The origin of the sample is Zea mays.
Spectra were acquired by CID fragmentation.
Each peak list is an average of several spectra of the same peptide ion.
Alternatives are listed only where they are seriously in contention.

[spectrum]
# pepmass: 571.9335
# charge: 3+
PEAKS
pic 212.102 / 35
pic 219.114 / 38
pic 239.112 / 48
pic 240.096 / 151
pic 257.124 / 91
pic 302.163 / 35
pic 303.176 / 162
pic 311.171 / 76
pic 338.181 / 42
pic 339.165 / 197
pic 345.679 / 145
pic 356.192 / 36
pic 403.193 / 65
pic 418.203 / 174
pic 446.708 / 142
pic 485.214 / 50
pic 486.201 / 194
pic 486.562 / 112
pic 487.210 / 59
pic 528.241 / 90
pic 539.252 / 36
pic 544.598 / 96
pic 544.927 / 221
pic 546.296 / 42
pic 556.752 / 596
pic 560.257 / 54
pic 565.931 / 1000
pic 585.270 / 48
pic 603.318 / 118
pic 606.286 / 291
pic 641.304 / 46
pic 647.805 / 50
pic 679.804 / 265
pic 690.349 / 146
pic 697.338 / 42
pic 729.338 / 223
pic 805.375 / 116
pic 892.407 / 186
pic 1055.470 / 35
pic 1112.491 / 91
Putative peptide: QQVM(ox)VGYSDSGKDAGR
Estimated confidence: high, 99%
Other contenders: none
Mods: oxidation on M4 | Theoretical neutral mass: 1712.7788 Da | Bonds covered: 12 of 15 | Protein: Phosphoenolpyruvate carboxylase 1 (PEP1, P04711)
Annotated peaks:
ion	m/z
precursor-H2O+++	565.931
y11++	556.752
y12++	606.286
y13++	679.804
y14++	729.338
b3-NH3	339.165
b4-NH3	486.201
y9	892.407
y4	418.203
y3	303.176
b2-NH3	240.096
y7	690.349
y7++	345.679
y9++	446.708
y6	603.318
y8	805.375
y14+++	486.562
y11	1112.491
b2	257.124
y10++	528.241
y8++	403.193
b4-NH3 M+1	487.210
b4-H2O	485.214
y13-CH4SO++	647.805
b5-NH3	585.270
b2-H2O	239.112
b6-H2O	641.304
b3-H2O	338.181
y5	546.296
y14-CH4SO++	697.338
b3	356.192
y6++	302.163
y10	1055.470